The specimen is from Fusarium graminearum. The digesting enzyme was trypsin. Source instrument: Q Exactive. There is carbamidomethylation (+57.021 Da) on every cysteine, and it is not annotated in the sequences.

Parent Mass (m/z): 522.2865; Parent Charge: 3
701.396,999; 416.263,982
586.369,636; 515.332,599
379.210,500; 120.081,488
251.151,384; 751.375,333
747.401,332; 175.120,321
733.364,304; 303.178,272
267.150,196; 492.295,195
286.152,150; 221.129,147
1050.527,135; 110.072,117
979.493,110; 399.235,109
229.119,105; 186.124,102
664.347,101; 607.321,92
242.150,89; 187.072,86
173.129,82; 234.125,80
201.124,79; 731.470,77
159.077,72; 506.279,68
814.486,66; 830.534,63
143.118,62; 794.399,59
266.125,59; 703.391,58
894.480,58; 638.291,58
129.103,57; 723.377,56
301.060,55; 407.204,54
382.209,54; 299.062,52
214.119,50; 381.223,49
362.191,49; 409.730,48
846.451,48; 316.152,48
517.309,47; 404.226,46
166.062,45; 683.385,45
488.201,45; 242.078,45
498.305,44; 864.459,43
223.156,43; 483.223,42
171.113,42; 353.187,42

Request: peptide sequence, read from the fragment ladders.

Neutral mass 1563.838 Da (precursor m/z 522.2865, 3+).

y series, reading in from the C-terminus, initial value water plus a proton (19.018):
y1 175.120: +156.102 = R
y2 303.178: +128.058 = Q
y3 416.263: +113.085 = L/I
y4 515.332: +99.069 = V
y5 586.369: +71.037 = A
y6 701.396: +115.027 = D
y7 814.486: +113.090 = L/I
MH+ - last y ion: 750.36 = residues left unassigned

b series from the N-terminal end, starting value H+ (1.007):
b2 251.151: +250.144 = a gap that could be H + L/I
b3 379.210: +128.059 = Q
b4 492.295: +113.085 = L/I
b5 607.321: +115.026 = a mass that would fit D
b6 664.347: +57.026 = G
b7 751.375: +87.028 = S
b8 864.459: +113.084 = L/I
b9 979.493: +115.034 = D
b10 1050.527: +71.034 = A

The steps fix [250.144]QL[115.026]GSLDAVLQR, where a mass stands for residues that they leave open. I and L are not distinguished.

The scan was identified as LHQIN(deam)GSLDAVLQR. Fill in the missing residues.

Gap 250.144 -> LH (250.143)
Gap 115.026 -> N(deam) (115.027)
Calculated mass 1563.837 Da; observed 1563.838 Da.

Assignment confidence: 99%
Peak labels:
mz,ion
701.396,y6
416.263,y3
586.369,y5
515.332,y4
379.210,b3
251.151,b2
751.375,b7
175.120,y1
733.364,b7-H2O
303.178,y2
492.295,b4
286.152,y2-NH3
1050.527,b10
110.072,immonium H
979.493,b9
399.235,y3-NH3
229.119,internal IN(deam)
664.347,b6
607.321,b5
242.150,internal QI
187.072,internal DA
173.129,internal SL-CO
201.124,internal SL
159.077,internal DA-CO
814.486,y7
143.118,internal AV-CO
266.125,internal HQ
723.377,a7
846.451,b8-H2O
316.152,internal SLD
683.385,y6-H2O
498.305,y4-NH3
864.459,b8
223.156,a2
171.113,internal AV